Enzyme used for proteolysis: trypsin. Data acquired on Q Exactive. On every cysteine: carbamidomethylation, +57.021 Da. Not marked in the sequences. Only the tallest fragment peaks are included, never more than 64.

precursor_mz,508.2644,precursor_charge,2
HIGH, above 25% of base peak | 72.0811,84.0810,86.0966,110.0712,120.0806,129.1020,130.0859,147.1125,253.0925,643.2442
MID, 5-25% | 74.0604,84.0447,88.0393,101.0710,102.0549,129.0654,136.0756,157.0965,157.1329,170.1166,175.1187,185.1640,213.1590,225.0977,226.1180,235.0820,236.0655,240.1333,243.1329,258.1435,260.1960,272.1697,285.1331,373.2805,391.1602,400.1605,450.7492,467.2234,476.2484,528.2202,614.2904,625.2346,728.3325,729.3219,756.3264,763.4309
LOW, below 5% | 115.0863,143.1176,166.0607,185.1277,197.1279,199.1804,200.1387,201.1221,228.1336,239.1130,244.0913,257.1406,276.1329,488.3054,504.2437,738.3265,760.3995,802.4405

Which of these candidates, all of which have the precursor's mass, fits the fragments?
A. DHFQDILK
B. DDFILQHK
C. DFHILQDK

Option A, DHFQDILK. Ion types: b and y; matched: 11 for A, 2 for B and 3 for C.

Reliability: 0.98
Identified fragments: 147.1125: y1, 260.1960: y2, 373.2805: y3, 488.3054: y4, 763.4309: y6, 450.7492: y7^2, 253.0925: b2, 400.1605: b3, 528.2202: b4, 643.2442: b5, 756.3264: b6, 129.1020: y1-H2O, 130.0859: y1-NH3, 235.0820: b2-H2O, 625.2346: b5-H2O, 738.3265: b6-H2O, 88.0393: a1, 225.0977: a2, 728.3325: a6, 244.0913: internal-QD, 257.1406: internal-HF-CO, 276.1329: internal-FQ, 285.1331: internal-HF, 391.1602: internal-FQD, 504.2437: internal-FQDI, 84.0447: Q-NH3 immonium, 84.0810: K-NH3 immonium, 86.0966: L/I immonium, 101.0710: Q immonium, 110.0712: H immonium, 120.0806: F immonium